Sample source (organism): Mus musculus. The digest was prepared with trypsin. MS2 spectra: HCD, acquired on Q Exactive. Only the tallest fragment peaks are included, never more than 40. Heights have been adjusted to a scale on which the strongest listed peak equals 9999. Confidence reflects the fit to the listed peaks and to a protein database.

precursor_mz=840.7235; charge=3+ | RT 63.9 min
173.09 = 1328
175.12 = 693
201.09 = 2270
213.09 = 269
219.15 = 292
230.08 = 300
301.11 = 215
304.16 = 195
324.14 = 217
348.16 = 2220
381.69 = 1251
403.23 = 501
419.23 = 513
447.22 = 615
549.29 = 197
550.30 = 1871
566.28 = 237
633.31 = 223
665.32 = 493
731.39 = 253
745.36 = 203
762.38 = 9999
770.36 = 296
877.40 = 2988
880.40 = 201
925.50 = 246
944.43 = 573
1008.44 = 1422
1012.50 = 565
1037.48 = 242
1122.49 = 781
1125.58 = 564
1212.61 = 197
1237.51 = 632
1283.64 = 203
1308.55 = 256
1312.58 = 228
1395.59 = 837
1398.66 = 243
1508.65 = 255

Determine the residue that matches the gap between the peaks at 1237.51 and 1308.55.
Gap 71.04: alanine (A), residue mass 71.04.

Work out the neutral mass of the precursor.
Evaluating 3 × (m/z − 1.00728) gives 2519.149 Da.

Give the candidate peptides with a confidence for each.
#1 AEFVWHK(gg)LSADNMDPDFVER (0.99)

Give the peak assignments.
173.09 = a2, 175.12 = y1, 201.09 = b2, 213.09 = int. DP, 230.08 = int. DN, 301.11 = int. ADN, 304.16 = y2, 324.14 = int. WH, 348.16 = b3, 381.69 = y6^2, 403.23 = y3, 419.23 = a4, 447.22 = b4, 550.30 = y4, 566.28 = int. WHK(gg), 633.31 = b5, 665.32 = y5, 745.36 = y6-NH3, 762.38 = y6, 770.36 = b6, 877.40 = y7, 944.43 = y15^2, 1008.44 = y8, 1012.50 = b7, 1037.48 = y16^2, 1122.49 = y9, 1125.58 = b8, 1212.61 = b9, 1237.51 = y10, 1283.64 = b10, 1308.55 = y11, 1395.59 = y12, 1398.66 = b11, 1508.65 = y13

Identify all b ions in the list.
b2, b3, b4, b5, b6, b7, b8, b9, b10 and b11.

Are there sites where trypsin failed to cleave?
It has none.

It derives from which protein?
Sorting nexin-4 (Snx4, Q91YJ2), residues 134 to 153 (shared; other genes: 1).